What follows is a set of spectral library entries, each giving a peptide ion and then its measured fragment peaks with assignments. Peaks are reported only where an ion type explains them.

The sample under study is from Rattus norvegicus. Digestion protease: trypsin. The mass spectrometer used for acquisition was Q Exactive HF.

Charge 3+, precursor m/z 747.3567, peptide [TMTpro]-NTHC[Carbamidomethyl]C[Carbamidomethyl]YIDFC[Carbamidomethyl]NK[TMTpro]
(110.071 37) imm(H)
(120.081 25) imm(F)
(136.076 10) imm(Y)
(305.215 47) whole tag
(391.263 14) a1
(419.257 100) b1
(451.320 67) y1
(484.132 9) internal C[Carbamidomethyl]C[Carbamidomethyl]Y
(520.305 31) b2
(565.363 66) y2
(629.369 45) a3
(657.364 70) b3
(725.394 56) y3
(789.400 33) a4
(817.395 72) b4
(872.462 40) y4
(949.431 58) a5
(977.425 96) b5
(987.489 64) y5
(1100.574 18) y6
(1112.494 77) a6
(1140.488 57) b6
(1225.580 17) a7
(1253.574 16) b7
(1368.600 80) b8
Assignment confidence: high

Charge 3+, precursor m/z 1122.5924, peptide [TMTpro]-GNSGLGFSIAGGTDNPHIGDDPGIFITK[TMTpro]
(110.071 6) imm(H)
(120.081 5) imm(F)
(207.124 9) internal PH-CO
(235.119 12) internal PH
(305.214 6) whole tag
(362.236 4) b1
(451.320 22) y1
(476.279 7) b2
(552.368 36) y2
(563.312 7) b3
(620.332 11) b4
(635.279 12) internal PHIGDD
(665.452 20) y3
(705.422 7) a5
(733.417 25) b5
(790.438 18) b6
(812.521 37) y4
(909.512 6) a7
(937.507 23) b7
(982.627 6) y6
(1006.528 12) b8-H2O
(1024.539 26) b8
(1079.679 100) y7
(1109.628 4) a9
(1119.613 13) b9-H2O
(1137.623 23) b9
(1194.707 14) y8
(1208.661 27) b10
(1265.683 8) b11
(1309.735 4) y9
(1322.708 5) b12
(1366.755 30) y10
(1423.756 4) b13
(1479.839 12) y11
(1538.780 13) b14
(1616.900 13) y12
(1652.821 21) b15
(1713.951 29) y13
(1858.937 30) a17
(1869.908 17) b17-NH3
(1886.932 50) b17
(1972.021 11) a18
(2000.016 17) b18
(2057.039 5) b19
(2172.069 13) b20
(2229.150 4) y19
(2270.069 11) b21-NH3
(2287.092 45) b21
(2441.167 6) b23
(2526.265 4) a24
(2554.253 6) b24
(2701.314 4) b25
(3365.763 64) precursor
Assignment confidence: high

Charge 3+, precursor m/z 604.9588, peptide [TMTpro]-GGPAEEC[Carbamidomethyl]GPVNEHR
(110.071 6) imm(H)
(155.082 6) internal GP
(158.093 2) y1-NH3
(169.134 12) internal PV-CO
(175.119 24) y1
(197.129 2) internal PV
(218.059 2) internal C[Carbamidomethyl]G
(231.097 2) internal EE-CO
(241.082 7) internal EE-H2O
(259.093 6) internal EE
(295.152 3) y2-NH3
(298.140 2) internal PAE
(305.215 3) whole tag
(312.178 28) y2
(362.236 8) b1
(419.258 93) b2
(423.208 2) y3-H2O
(441.221 8) y3
(516.310 18) b3
(538.237 6) y4-NH3
(555.264 39) y4
(559.353 21) a4
(577.273 2) internal PVNEH
(587.348 97) b4
(654.333 18) y5
(688.396 13) a5
(716.391 78) b5
(734.359 6) y6-NH3
(751.385 77) y6
(790.397 2) y7-H2O
(791.381 10) y7-NH3
(808.407 100) y7
(817.438 8) a6
(827.423 3) b6-H2O
(845.433 37) b6
(951.411 11) y8-NH3
(968.438 66) y8
(977.469 5) a7
(1005.465 7) b7
(1044.476 3) b8-H2O
(1062.490 12) b8
(1079.467 14) y9-H2O
(1097.481 25) y9
(1208.510 5) y10-H2O
(1226.524 7) y10
(1297.560 4) y11
Assignment confidence: high

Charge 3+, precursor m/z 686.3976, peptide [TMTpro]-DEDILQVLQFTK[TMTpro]
(120.081 4) imm(F)
(185.165 3) internal VL-CO
(200.139 3) internal QV-CO
(213.160 2) internal VL
(228.134 2) internal QV
(242.150 16) internal LQ
(276.687 1) y2++
(305.214 3) whole tag
(341.218 3) y3-H2O++
(420.241 2) b1
(451.320 24) y1
(534.356 1) y2-H2O
(549.284 2) b2
(552.368 31) y2
(664.311 44) b3
(681.426 3) y3-H2O
(699.436 34) y3
(749.400 3) a4
(759.386 1) b4-H2O
(777.395 100) b4
(809.483 7) y4-H2O
(810.468 11) y4-NH3
(827.494 17) y4
(862.484 2) a5
(890.479 58) b5
(940.578 9) y5
(990.543 4) a6
(1018.537 38) b6
(1039.645 2) y6
(1117.606 13) b7
(1230.691 3) b8
Assignment confidence: high

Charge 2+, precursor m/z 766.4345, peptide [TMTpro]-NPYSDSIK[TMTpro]
(136.076 4) imm(Y)
(305.215 16) whole tag
(391.263 8) a1
(419.258 46) b1
(451.320 37) y1
(463.183 2) internal PYSD
(516.311 3) b2
(564.404 8) y2
(651.380 3) a3
(651.437 22) y3
(679.375 9) b3
(757.434 3) precursor-H2O++
(757.921 6) precursor-NH3++
(853.495 15) y5
(881.433 20) b5
(968.464 9) b6
(1016.559 3) y6
(1053.553 2) a7
(1063.537 5) b7-H2O
(1081.551 8) b7
(1095.602 4) y7-H2O
(1113.612 42) y7
(1531.860 100) precursor
Assignment confidence: high